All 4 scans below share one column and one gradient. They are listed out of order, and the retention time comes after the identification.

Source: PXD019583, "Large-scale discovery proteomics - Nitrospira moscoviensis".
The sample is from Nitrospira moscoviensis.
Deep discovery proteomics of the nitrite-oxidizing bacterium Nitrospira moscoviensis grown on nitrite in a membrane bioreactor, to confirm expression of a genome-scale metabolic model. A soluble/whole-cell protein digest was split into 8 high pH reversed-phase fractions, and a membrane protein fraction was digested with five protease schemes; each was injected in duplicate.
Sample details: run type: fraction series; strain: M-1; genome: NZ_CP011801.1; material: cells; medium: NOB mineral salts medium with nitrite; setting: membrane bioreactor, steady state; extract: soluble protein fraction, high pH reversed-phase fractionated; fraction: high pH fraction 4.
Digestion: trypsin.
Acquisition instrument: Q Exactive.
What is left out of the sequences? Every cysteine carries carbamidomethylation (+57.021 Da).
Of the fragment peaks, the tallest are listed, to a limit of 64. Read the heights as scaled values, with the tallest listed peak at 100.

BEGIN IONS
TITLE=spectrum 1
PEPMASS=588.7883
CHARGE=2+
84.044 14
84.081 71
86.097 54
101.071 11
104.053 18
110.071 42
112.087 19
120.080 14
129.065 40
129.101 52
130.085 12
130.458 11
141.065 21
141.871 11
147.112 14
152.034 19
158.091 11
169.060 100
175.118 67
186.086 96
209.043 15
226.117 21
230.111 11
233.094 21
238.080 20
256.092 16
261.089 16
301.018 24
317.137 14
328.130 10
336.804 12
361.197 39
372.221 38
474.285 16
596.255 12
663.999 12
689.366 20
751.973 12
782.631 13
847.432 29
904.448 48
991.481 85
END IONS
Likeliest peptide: GQSGGTTNIWR (very strong)
Annotated peaks: imm. Q-17 (84.044), imm. L/I (86.097), imm. Q (101.071), imm. R-17 (112.087), a2 (158.091), b2-17 (169.060), y1 (175.118), b2 (186.086), b3-17 (256.092), y2 (361.197), y3 (474.285), y5 (689.366), y7 (847.432), y8 (904.448), y9 (991.481)
tR = 28.8 min

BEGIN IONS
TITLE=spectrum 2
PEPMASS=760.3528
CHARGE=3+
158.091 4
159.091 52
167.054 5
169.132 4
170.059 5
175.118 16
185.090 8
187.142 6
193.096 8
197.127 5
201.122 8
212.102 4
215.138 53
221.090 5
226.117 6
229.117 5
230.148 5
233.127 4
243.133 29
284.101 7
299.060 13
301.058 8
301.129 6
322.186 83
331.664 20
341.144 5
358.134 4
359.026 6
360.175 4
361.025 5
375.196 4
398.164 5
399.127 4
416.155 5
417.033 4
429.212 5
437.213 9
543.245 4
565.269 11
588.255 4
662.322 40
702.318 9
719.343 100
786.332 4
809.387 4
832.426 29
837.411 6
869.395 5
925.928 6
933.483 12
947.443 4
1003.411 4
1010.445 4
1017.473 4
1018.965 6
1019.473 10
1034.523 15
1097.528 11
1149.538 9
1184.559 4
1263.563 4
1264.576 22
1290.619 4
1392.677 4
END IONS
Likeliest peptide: LEWNDQTKN[Deamidated]DTTIGPQDFR (very strong)
Annotated peaks: y1-17 (158.091), imm. W (159.091), y1 (175.118), a2 (215.138), internal-PQ (226.117), internal-TK (230.148), b2 (243.133), internal-WN (301.129), y2 (322.186), y5^2+ (331.664), internal-PQD (341.144), internal-NDQ (358.134), y6^2+ (360.175), internal-GPQD (398.164), internal-WND (416.155), b3 (429.212), y3 (437.213), y4 (565.269), y5 (662.322), y6-17 (702.318), y6 (719.343), b6 (786.332), y7 (832.426), y16^2+ (925.928), y8 (933.483), y17-17^2+ (1010.445), y17^2+ (1018.965), y17^2+ 13C (1019.473), y9 (1034.523), y10 (1149.538), y11 (1264.576), y12 (1392.677)
tR = 70.2 min

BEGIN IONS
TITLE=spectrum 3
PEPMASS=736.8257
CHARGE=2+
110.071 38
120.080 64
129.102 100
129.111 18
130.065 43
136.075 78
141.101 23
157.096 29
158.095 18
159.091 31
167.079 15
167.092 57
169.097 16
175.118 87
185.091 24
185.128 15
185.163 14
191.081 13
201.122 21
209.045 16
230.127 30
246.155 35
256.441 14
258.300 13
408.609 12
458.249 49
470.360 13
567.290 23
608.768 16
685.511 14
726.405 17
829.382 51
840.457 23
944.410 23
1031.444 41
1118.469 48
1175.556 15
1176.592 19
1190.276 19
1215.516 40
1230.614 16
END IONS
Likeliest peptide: WAPSSN[Deamidated]NEQPWR (very strong)
Annotated peaks: imm. R (129.111), imm. W (159.091), y1 (175.118), a2 (230.127), y3 (458.249), y6 (829.382), y7 (944.410), y8 (1031.444), y9 (1118.469), y10 (1215.516)
tR = 53.8 min

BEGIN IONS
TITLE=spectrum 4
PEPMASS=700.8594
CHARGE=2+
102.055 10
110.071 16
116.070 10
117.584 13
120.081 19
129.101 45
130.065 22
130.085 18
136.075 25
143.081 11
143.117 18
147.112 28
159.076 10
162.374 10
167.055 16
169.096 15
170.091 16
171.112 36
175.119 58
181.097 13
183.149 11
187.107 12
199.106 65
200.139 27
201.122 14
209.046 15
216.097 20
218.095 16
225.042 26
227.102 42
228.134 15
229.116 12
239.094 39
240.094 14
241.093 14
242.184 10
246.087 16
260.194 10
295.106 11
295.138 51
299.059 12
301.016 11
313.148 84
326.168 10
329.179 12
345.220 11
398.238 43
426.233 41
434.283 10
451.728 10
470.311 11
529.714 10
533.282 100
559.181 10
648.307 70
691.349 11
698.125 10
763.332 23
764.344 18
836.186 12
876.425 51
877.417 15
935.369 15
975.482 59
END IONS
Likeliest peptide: PTNIVIDN[Deamidated]NLMR (strong)
Annotated peaks: a2 (171.112), y1 (175.119), b2-18 (181.097), b2 (199.106), internal-NI-28 (200.139), internal-ID-28 (201.122), internal-TN (216.097), internal-NI (228.134), internal-ID (229.116), b3-18 (295.138), b3 (313.148), internal-TNI (329.179), a4 (398.238), b4 (426.233), y4 (533.282), y5 (648.307), y6 (763.332), y7 (876.425), y8 (975.482)
tR = 58.6 min